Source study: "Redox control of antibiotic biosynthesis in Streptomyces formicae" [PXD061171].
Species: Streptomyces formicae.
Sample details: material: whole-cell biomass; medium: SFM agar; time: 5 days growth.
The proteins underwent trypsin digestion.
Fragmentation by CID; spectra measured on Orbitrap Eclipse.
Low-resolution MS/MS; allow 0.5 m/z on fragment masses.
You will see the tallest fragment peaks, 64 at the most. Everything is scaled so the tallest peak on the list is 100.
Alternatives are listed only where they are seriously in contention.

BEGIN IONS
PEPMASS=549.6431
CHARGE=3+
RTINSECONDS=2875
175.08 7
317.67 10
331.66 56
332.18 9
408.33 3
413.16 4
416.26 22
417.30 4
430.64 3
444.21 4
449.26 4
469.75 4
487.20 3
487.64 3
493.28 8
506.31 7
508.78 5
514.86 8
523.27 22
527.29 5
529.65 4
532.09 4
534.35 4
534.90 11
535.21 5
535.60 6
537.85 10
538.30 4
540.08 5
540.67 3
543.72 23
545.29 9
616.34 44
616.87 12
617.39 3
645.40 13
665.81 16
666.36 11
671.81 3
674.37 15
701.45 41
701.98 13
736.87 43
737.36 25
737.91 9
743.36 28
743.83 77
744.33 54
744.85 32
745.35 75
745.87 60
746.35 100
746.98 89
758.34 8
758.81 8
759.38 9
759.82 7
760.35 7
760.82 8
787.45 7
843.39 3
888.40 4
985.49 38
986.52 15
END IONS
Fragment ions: 175.08: y1 +R, 416.26: y4 +VAA, 545.29: y5 +E, 674.37: y6 +E, 787.45: y7 +L, 888.40: y8 +T, 985.49: y9 +P, 493.28: y9^2+, 449.26: b2 +(+304.21)-SG, 506.31: b3 +G, 331.66: b4^2+ +R, 759.38: b5 +P, 487.20: b7^2+ +TL, 616.34: b9^2+ +EE, 665.81: b10^2+ +V, 701.45: b11^2+ +A, 736.87: b12^2+ +A, 527.29: y5-H2O, 645.40: b4-NH3, 543.72: prec-H2O^3+, 417.30: y4 iso1, 986.52: y9 iso1
Call: (+304.21)-SGGRPTLEEVAAR
How sure: firm
Calculated monoisotopic mass: 1645.9072 Da; Mass error: +0.2 ppm; Intensity explained: 34%; Bond coverage: 11 of 12; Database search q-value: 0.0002; Neutral mass: 1645.907 Da; Order taken from the database: S1-G2